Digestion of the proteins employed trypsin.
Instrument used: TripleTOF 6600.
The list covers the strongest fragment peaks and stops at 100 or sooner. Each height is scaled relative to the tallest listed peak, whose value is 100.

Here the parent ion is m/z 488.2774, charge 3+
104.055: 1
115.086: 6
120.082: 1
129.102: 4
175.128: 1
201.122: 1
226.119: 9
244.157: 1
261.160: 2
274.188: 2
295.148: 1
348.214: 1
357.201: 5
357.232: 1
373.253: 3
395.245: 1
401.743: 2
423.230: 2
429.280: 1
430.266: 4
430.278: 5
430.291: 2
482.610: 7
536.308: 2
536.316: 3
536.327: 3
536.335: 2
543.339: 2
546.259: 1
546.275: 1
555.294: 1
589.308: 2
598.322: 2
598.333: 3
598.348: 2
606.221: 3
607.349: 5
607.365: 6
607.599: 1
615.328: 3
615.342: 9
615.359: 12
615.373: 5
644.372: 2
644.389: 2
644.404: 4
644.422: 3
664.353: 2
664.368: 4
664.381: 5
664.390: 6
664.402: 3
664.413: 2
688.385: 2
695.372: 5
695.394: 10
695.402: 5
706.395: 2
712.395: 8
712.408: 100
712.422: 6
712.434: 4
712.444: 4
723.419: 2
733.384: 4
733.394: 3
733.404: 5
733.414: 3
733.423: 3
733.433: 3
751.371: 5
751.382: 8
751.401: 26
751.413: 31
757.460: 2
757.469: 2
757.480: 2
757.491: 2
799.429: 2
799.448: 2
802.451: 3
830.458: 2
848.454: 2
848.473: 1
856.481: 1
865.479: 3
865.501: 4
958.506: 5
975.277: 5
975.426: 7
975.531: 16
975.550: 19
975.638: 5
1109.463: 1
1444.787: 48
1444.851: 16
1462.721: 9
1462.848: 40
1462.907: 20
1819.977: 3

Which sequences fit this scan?
KFFLAGSPQGGVVR, probability 0.99

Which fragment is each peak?
274.188 → y(2)
373.253 → y(3)
430.278 → y(4)
244.157 → y(5)++
615.359 → y(6)
712.408 → y(7)
799.448 → y(8)
536.327 → b(4)
607.365 → b(5)
664.381 → b(6)
751.413 → b(7)
848.473 → b(8)
598.333 → y(6)-NH3
695.394 → y(7)-NH3
733.404 → b(7)-H2O
830.458 → b(8)-H2O
958.506 → b(9)-H2O
395.245 → a(3)
723.419 → a(7)
482.610 → precursor-NH3+++
120.082 → F immonium

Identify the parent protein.
Legumin B (LEGB, P09800), residues 198 to 211 (not unique: other genes encoding it, 1).

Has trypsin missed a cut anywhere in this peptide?
Number missed: 1, directly after K1.

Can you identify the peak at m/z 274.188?
Peak at m/z 274.188, assigned y(2): the last 2 residues (VR), charge 1+.